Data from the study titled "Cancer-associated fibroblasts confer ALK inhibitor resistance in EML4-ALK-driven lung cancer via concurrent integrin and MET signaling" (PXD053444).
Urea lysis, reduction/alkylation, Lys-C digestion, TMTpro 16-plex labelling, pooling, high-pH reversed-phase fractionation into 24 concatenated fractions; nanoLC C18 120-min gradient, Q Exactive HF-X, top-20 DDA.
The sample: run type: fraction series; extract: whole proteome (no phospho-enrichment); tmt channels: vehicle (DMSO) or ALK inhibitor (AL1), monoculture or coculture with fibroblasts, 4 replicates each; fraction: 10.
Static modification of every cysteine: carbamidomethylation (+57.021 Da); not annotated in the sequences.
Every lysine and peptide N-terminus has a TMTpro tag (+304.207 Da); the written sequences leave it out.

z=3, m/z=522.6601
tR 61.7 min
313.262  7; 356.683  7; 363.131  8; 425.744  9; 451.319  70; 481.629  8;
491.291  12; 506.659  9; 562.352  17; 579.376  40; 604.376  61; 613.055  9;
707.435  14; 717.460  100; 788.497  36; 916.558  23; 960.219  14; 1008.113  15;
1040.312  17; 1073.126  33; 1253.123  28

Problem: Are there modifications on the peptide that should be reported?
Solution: Modifications to report: none.

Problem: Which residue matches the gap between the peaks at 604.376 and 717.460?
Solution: Observed difference: 113.084. Matching residue: leucine or isoleucine (L/I). Residue mass: 113.084.

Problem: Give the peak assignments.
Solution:
y1+: 451.32
y2+: 579.38
y4+: 707.44
b1+: 491.29
b2+: 604.38
b3+: 717.46
b4+: 788.50
b6+: 916.56
y2-NH3+: 562.35

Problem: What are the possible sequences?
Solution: WLLAAGAQK
How sure: 99%
Close rivals: none in contention

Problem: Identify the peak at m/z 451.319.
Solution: The peak at m/z 451.319 comes from y1+, that is, the last residue (K), charge 1+.